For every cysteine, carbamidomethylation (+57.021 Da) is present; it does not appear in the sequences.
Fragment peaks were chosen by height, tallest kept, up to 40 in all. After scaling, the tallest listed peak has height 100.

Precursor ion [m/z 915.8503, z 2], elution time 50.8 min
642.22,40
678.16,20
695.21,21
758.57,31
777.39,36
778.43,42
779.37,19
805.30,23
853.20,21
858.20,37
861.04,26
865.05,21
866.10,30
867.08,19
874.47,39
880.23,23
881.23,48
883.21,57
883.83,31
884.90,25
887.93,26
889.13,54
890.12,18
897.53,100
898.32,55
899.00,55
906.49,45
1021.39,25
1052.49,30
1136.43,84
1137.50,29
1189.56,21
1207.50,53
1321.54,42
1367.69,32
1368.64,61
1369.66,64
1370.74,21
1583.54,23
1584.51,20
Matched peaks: 642.22 [y5] | 805.30 [y6] | 906.49 [y7] | 1021.39 [y8] | 1136.43 [y9] | 1207.50 [y10] | 1321.54 [y11] | 695.21 [b6] | 678.16 [b6-NH3] | 1189.56 [b10 or y10-H2O] | 1583.54 [b13 or y13] | 1137.50 [y9 13C]
Likeliest peptide: SCDFNADDTYCFSTK
Reliability: 0.99
Chemical formula: C76H107N19O30S2; Theoretical neutral mass: 1829.6873 Da; Matched intensity: 29%; Bonds covered: 7 of 14; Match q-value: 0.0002; Neutral mass: 1829.686 Da

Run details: The digesting enzyme was trypsin. For these spectra the fragmentation method was CID. Fragments were measured at unit resolution, so match them within 0.5 m/z.